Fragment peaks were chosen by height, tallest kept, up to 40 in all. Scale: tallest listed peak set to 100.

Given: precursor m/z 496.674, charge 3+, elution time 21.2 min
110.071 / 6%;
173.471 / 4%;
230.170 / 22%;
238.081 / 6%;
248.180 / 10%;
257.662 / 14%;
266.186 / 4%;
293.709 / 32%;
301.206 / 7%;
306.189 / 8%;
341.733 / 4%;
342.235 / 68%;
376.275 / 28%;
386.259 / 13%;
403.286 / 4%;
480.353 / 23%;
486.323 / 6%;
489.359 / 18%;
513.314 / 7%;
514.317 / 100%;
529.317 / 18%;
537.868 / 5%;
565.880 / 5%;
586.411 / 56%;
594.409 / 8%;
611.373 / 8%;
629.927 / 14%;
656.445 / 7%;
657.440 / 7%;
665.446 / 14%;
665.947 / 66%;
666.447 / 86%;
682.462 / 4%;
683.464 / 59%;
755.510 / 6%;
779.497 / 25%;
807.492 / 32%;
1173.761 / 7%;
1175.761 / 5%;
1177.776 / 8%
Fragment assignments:
376.28,y1+
480.35,y4++
230.17,tag ion
529.32,b3+
594.41,y6++
301.21,b1+
537.87,y5++
Best match: (tmt)-AIDLIK(tmt)K(tmt)
Match confidence: 85%
Could also be: (tmt)-AIDLK(tmt)IK(tmt) 5%
The order of two neighbouring residues is in doubt.
PTMs: a TMT 6/10/11-plex tag on the N-terminus, a TMT 6/10/11-plex tag on K6 and a TMT 6/10/11-plex tag on K7; Share of listed intensity explained: 13%; Bond coverage: 4 of 6; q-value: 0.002; Protein match: Uncharacterized protein (CTHT_0000880, G0RYX1); Measured neutral mass: 1487.000 Da; Order not fixed by the main ion series: L4-K6
Likely interfering peptide: (tmt)-GVQPPVPPLK(tmt) (3+), giving b2+ 386.26, y2+ 489.36, b3+ 514.32, y3+ 586.41, b4+ 611.37, y4+ 683.46, b6+ 807.49

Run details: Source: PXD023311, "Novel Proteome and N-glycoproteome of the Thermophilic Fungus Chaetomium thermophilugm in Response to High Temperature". Organism: Thermochaetoides thermophila. Conditions of this sample: strain: CGMCC 3.17990; material: mycelium; medium: CCM medium; time: 3 days growth; temperature: 30, 50 and 55 °C mixed in one TMT set; fraction: 4. Digest: trypsin. Fragmentation: HCD; instrument: Q Exactive Plus.